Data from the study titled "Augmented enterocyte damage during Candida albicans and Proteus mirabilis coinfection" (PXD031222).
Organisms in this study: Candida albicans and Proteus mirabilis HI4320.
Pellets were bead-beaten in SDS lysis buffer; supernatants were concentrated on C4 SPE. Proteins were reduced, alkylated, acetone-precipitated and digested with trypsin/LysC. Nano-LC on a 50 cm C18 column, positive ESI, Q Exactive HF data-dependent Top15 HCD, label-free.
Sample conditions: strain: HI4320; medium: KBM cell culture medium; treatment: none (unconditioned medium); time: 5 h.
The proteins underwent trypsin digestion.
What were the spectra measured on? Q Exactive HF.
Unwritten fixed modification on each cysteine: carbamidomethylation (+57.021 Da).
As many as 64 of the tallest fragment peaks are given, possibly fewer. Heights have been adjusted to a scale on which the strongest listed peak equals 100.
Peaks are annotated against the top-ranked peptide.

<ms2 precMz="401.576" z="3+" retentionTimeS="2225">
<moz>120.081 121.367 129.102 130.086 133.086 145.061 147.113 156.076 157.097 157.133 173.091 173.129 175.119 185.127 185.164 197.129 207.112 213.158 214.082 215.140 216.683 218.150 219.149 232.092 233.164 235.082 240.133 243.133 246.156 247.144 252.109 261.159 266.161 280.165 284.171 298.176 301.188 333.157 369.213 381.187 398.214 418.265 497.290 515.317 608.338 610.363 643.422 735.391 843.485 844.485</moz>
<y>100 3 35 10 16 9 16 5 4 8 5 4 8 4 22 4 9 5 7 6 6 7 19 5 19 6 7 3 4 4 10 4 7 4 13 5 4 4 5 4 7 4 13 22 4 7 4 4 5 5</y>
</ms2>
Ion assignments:
y1 +K 147.113
y2 +A 218.150
y4 +SL 418.265
y5 +P 515.317
y6 +K 643.422
y8 +AE 843.485
b2 +VF 247.144
y1-H2O 129.102
y1-NH3 130.086
a2 219.149
internal PSL-H2O 280.165
internal PSL 298.176
internal PSLA 369.213
F immonium 120.081
y8 M+1 844.485
Proposed sequence: VFIAEKPSLAK (prob. 99%)
Mods: none
Chemical formula: C57H95N13O15
Cleavages seen: 7 of 10
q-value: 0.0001
Species: Proteus mirabilis
Order taken from the database: V1-F2, A4-E5, S8-L9